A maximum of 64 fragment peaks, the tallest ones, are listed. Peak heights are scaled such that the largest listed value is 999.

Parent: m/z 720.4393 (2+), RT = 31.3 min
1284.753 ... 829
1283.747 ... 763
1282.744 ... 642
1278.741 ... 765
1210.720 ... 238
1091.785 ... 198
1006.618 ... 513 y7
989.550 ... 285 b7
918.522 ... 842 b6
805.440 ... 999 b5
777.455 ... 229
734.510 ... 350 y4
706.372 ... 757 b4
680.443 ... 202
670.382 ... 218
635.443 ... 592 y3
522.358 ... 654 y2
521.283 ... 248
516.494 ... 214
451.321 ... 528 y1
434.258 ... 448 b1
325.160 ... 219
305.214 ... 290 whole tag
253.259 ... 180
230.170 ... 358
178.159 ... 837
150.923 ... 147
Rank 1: [TMTpro]-ESGQVLAK[TMTpro]
Est. probability: 0.99
PTMs: a TMTpro tag on the N-terminus and a TMTpro tag on K8
Mass error: -0.0 ppm
Matched intensity: 50%
Backbone bonds with an ion: 5 of 7
Protein: Protein-glutamine gamma-glutamyltransferase K (TGM1, P22735)
Location: 675-682
Order taken from the database: S2-Q4

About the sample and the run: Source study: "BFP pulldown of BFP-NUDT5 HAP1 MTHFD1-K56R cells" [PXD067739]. The sample analysed here came from Homo sapiens. The study looks for proteins that interact with NUDT5 by pulling down BFP-tagged NUDT5 from HAP1 cells carrying the MTHFD1 K56R mutation. Cells were grown in full IMDM, IMDM with dialysed FBS, or dialysed medium with adenosine; a catalytically inactive NUDT5 E112Q variant was also tested, and NUDT5 knockout cells served as control. Samples were in duplicate and multiplexed with TMT. Sample conditions: strain: HAP1; material: cells; genotype: MTHFD1 K56R; extract: BFP pulldown. The enzyme used for digestion was trypsin. These are HCD spectra acquired on Orbitrap Fusion Lumos.